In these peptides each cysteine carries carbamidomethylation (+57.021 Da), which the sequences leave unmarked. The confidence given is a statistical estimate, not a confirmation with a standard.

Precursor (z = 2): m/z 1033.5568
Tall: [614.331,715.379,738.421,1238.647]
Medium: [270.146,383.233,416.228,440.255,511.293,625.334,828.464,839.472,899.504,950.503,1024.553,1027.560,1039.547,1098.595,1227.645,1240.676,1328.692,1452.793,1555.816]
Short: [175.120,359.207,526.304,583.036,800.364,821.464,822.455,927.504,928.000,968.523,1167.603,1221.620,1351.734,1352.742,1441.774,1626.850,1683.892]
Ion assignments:
y1 175.120
y3 359.207
y4 416.228
y6 614.331
y7 715.379
y8 828.464
y9 899.504
y10 1027.560
y11 1098.595
y12 1227.645
y13 1328.692
y14 1441.774
y15 1555.816
y16 1626.850
y17 1683.892
y19²⁺ 927.504
b3 270.146
b4 383.233
b5 440.255
b6 511.293
b7 625.334
b8 738.421
b9 839.472
b10 968.523
b11 1039.547
b12 1167.603
b13 1238.647
b14 1351.734
b15 1452.793
b9-H2O 821.464
b9-NH3 822.455
b10-H2O 950.503
b13-NH3 1221.620
p-H2O²⁺ 1024.553
y19²⁺+i 928.000
b14+i 1352.742
ID: [Acetyl]-GLGLGANLTEAQALTPTGPSR (99%)
PTMs: acetylation on the N-terminus
Calculated monoisotopic mass: 2065.0804 Da
Bond coverage: 17 of 20
Protein: G-patch domain and KOW motifs-containing protein (GPKOW, Q92917)
Location: 202-222
Species: Homo sapiens
Observed mass: 2065.099 Da
Residues the ladder does not order: G1-L2, P16-T17, P19-S20

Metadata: Species: Homo sapiens. Enzyme: trypsin. Fragmented using HCD.